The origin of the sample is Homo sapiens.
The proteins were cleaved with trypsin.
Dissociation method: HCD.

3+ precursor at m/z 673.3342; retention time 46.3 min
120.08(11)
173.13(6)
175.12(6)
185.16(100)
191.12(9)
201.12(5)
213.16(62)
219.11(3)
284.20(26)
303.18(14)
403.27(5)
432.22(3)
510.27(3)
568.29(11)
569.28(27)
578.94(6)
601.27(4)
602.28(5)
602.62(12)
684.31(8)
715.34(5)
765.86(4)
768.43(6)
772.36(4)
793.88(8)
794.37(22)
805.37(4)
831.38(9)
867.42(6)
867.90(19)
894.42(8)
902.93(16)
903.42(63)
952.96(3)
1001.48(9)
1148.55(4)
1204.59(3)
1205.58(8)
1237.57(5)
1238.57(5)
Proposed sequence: LVAFGTSHGFGLFDHQ[+0.9840]QR [90%] / LVAFGTSHGFGLFDHQQ[+0.9840]R [10%]
These differ only in where the modification sits.
Chemical formula: C92H132N26O26
Calculated mass: 2016.9806 Da
Precursor mass error: +0.1 ppm
Cleavages seen: 15 of 17
Protein match: LLGL scribble cell polarity complex component 2 (LLGL2, Q6P1M3)
Protein's organism: Homo sapiens
Peak assignments (first sequence): y1 at 175.12 | y2 at 303.18 | y3 at 432.22 | y4 at 569.28 | y5 at 684.31 | y6 at 831.38 | y8 at 1001.48 | y9 at 1148.55 | y10 at 1205.58 | y12 2+ at 715.34 | y13 2+ at 765.86 | y14 2+ at 794.37 | y15 2+ at 867.90 | y15 3+ at 578.94 | y16 2+ at 903.42 | y16 3+ at 602.62 | y17 2+ at 952.96 | b2 at 213.16 | b3 at 284.20 | y16-H2O 2+ at 894.42 | a2 at 185.16 | int AF-CO at 191.12 | int AF at 219.11 | F immonium at 120.08